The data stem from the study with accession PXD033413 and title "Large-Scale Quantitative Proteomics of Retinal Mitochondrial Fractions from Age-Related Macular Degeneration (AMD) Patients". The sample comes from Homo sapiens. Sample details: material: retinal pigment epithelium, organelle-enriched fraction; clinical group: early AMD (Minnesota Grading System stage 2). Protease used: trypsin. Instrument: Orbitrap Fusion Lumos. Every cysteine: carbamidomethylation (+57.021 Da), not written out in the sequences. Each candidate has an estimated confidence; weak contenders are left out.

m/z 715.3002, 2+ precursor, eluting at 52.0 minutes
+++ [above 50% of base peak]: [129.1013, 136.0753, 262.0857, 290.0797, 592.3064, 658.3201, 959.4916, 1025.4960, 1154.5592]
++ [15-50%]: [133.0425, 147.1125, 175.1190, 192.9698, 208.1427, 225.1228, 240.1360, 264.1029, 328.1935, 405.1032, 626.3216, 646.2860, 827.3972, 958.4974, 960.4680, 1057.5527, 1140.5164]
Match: CEDPTSYMEVAK
Probability correct: 0.90
Modified residues: only the fixed ones; Share of listed intensity explained: 46%; Protein's organism: Homo sapiens; Measured neutral mass: 1428.586 Da
Assigned peaks:
y1-H2O 129.1013
a1 133.0425
Imm-Y 136.0753
y1 147.1125
a2 262.0857
b2 290.0797
b3 405.1032
y7 827.3972
y9 1025.4960
y10 1140.5164